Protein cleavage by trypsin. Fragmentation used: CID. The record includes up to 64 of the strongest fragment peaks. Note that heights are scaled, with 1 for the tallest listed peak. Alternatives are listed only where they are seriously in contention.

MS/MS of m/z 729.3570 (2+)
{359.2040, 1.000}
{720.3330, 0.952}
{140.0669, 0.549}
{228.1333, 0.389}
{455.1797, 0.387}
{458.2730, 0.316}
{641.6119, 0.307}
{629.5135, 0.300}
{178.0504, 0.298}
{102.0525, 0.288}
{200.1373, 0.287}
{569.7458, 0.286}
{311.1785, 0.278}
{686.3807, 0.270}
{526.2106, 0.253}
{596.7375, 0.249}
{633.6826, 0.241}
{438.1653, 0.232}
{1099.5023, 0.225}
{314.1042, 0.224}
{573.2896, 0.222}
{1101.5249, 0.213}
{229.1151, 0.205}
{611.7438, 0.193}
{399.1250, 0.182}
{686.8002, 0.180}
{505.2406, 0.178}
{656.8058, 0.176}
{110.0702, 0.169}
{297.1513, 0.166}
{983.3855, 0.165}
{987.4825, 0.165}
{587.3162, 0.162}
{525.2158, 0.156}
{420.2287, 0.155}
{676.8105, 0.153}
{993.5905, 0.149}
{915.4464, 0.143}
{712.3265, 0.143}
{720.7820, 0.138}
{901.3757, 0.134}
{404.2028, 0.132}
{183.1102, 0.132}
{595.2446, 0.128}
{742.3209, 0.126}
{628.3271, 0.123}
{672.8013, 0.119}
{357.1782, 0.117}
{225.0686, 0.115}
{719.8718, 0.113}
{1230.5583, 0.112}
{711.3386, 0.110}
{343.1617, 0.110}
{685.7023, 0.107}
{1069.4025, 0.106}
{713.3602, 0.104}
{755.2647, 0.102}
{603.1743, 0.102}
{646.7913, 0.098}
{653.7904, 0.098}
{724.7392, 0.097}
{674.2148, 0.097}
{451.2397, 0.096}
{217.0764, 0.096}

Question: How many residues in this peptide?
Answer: Residue count: 13.

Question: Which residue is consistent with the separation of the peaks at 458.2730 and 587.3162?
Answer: Gap of 129.0432 observed, consistent with residue mass 129.0426 for glutamate (E).

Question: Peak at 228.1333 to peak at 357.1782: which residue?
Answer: The residue matching the gap of 129.0449 is glutamate (E), residue mass 129.0426.

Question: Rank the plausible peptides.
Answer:
1. QVEDANDVEVPSR (0.90)

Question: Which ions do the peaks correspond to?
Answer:
200.1373  a2
228.1333  b2
357.1782  b3
359.2040  y3
455.1797  b4-NH3
458.2730  y4
526.2106  b5-NH3
587.3162  y5
656.8058  y12-NH3++
686.3807  y6
720.3330  precursor-H2O++
915.4464  y8
983.3855  b9-NH3
1099.5023  b10
1101.5249  y10
1230.5583  y11